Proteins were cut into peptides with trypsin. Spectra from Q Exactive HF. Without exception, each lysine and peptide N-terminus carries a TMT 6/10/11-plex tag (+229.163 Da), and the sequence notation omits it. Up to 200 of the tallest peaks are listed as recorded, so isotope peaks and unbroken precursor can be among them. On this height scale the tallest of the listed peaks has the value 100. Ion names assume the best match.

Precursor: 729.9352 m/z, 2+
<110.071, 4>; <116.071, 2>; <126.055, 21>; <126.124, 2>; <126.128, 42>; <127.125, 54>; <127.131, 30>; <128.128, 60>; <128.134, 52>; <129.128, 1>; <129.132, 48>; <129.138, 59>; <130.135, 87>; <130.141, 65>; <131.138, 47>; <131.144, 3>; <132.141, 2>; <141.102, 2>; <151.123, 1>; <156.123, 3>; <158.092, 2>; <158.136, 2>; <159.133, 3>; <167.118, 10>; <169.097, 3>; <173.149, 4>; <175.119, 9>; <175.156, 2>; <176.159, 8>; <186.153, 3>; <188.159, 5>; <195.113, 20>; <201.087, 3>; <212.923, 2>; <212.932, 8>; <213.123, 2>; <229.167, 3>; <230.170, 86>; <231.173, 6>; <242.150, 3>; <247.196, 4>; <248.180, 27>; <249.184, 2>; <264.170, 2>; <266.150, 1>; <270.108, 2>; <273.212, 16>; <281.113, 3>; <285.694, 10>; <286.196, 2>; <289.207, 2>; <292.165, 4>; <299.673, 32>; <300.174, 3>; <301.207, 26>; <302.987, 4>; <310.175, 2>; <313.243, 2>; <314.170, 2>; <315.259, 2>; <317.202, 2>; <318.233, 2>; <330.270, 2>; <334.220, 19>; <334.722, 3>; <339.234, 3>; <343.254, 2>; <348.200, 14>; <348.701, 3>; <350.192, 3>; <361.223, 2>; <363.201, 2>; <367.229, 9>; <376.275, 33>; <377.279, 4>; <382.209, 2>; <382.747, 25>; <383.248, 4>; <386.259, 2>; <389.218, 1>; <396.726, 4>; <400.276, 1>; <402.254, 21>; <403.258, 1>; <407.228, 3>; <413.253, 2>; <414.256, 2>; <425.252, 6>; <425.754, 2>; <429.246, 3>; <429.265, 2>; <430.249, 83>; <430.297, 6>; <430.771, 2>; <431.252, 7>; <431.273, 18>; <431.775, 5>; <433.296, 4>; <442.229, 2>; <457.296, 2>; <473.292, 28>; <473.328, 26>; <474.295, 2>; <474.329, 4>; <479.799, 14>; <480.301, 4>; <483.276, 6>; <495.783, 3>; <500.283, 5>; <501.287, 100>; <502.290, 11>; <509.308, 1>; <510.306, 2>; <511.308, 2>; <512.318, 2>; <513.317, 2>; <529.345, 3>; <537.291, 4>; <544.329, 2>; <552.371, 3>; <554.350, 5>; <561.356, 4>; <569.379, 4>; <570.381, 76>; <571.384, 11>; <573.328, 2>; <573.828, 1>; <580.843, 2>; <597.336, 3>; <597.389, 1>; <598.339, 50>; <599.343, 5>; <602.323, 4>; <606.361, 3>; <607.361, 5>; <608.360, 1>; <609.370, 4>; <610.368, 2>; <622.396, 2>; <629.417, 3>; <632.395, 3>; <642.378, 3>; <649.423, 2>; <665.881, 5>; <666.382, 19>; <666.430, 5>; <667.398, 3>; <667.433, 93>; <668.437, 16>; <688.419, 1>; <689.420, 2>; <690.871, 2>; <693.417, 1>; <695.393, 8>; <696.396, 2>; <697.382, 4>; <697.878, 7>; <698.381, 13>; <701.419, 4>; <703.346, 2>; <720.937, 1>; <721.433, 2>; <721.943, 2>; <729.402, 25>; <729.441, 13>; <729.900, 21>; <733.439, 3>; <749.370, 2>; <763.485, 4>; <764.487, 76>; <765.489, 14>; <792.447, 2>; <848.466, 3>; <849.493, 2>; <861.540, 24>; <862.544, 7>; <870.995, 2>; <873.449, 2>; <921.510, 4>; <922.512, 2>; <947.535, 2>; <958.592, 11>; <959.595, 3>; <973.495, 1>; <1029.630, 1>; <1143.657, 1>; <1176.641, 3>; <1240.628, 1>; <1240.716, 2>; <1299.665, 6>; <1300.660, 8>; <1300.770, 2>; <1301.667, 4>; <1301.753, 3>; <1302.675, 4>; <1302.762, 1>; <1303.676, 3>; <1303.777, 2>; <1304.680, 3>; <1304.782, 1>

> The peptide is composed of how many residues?
Length: 10 residues.

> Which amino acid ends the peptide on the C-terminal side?
Lysine, symbol K.

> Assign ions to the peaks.
376.275 y(1) +K
473.328 y(2) +P
570.381 y(3) +P
667.433 y(4) +P
764.487 y(5) +P
382.747 y(5)^2+
861.540 y(6) +P
431.273 y(6)^2+
958.592 y(7) +P
479.799 y(7)^2+
1029.630 y(8) +A
301.207 b(1) +A
430.249 b(2) +E
501.287 b(3) +A
598.339 b(4) +P
695.393 b(5) +P
792.447 b(6) +P
552.371 y(3)-H2O
649.423 y(4)-H2O
483.276 b(3)-H2O
273.212 a(1)
402.254 a(2)
473.292 a(3)
667.398 a(5)
720.937 precursor-H2O^2+
721.433 precursor-NH3^2+
141.102 internal AP-CO
167.118 internal PP-CO
169.097 internal AP
195.113 internal PP
201.087 internal EA
266.150 internal APP
292.165 internal PPP
363.201 internal APPP
389.218 internal PPPP
230.170 intact tag
126.124 tag reporter
126.128 tag reporter
127.125 tag reporter
127.131 tag reporter
128.128 tag reporter
128.134 tag reporter
129.128 tag reporter
129.132 tag reporter
129.138 tag reporter
130.135 tag reporter
130.141 tag reporter
131.138 tag reporter
131.144 tag reporter
132.141 tag reporter iso1
231.173 intact tag iso1
377.279 y(1) iso1
383.248 y(5)^2+ iso1
403.258 a(2) iso1
431.252 b(2) iso1
431.775 y(6)^2+ iso1
474.295 a(3) iso1
474.329 y(2) iso1
480.301 y(7)^2+ iso1
502.290 b(3) iso1
571.384 y(3) iso1
599.343 b(4) iso1
668.437 y(4) iso1
696.396 b(5) iso1
765.489 y(5) iso1
862.544 y(6) iso1
959.595 y(7) iso1

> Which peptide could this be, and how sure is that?
AEAPPPPPPK - firm, 99%

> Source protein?
Ryanodine receptor 1 (RYR1, A0A3Q2ID92), residues 4521 to 4530.

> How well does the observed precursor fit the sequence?
Theoretical m/z 729.9397; mass error -6.1 ppm.

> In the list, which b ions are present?
b1, b2, b3, b4, b5 and b6.